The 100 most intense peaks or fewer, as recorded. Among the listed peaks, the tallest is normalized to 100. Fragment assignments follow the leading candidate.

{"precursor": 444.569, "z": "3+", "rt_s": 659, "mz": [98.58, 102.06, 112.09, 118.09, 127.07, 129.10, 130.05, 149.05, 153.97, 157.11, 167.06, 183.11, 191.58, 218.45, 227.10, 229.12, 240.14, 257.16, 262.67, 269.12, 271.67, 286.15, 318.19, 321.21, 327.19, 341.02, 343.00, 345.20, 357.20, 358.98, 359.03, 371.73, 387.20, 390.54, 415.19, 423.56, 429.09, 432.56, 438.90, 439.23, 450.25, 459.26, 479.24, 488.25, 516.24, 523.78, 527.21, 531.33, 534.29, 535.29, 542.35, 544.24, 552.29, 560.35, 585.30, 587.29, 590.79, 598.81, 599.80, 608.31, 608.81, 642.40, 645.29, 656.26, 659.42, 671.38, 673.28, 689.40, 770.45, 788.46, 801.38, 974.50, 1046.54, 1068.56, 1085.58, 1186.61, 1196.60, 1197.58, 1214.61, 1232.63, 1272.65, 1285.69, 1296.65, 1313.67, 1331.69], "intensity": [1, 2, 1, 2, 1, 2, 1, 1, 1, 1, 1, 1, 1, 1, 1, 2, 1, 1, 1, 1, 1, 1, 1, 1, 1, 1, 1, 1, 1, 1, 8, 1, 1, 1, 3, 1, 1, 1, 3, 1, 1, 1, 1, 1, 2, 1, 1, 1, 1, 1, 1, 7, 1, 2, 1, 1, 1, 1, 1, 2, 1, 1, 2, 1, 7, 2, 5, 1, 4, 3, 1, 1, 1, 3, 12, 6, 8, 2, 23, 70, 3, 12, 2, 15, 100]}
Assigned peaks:
y1 +V	118.09
y4 +RKE	531.33
y5 +K	659.42
y6 +E	788.46
y7++ +E	459.26
y8 +E	1046.54
y8++	523.78
b2 +RE	286.15
b3 +E	415.19
b4 +E	544.24
b5 +E	673.28
b6 +K	801.38
b7++ +R	479.24
b8 +K	1085.58
b9 +E	1214.61
y2-H2O	229.12
y5-NH3	642.40
y5-H2O++	321.21
y6-H2O	770.45
y7-H2O++	450.25
b2-NH3	269.12
b4-NH3	527.21
b5-NH3	656.26
b8-NH3	1068.56
b8-H2O++	534.29
b9-H2O	1196.60
b9-NH3	1197.58
b9-H2O++	598.81
a3	387.20
a4	516.24
a5	645.29
a9	1186.61
precursor-NH3+++	438.90
precursor	1331.69
internal-EKRK	542.35
imm E	102.06
imm R-NH3	112.09
precursor-NH3+++ M+1	439.23
Likeliest peptide: REEEEKRKEV
How sure: very strong, 99%
Formula: C54H94N18O21 | Backbone bonds with an ion: 8 of 9 | From protein: Alpha-taxilin (TXLNA, P40222) | Precursor neutral mass: 1330.685 Da | Residues whose order the peaks leave open: R1-E2

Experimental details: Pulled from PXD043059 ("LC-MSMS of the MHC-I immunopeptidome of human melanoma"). The biological material was derived from Homo sapiens. Recorded for this sample: extract: MHC class I immunoprecipitated peptides. There was no protease digestion in this experiment. Acquisition was done on orbitrap.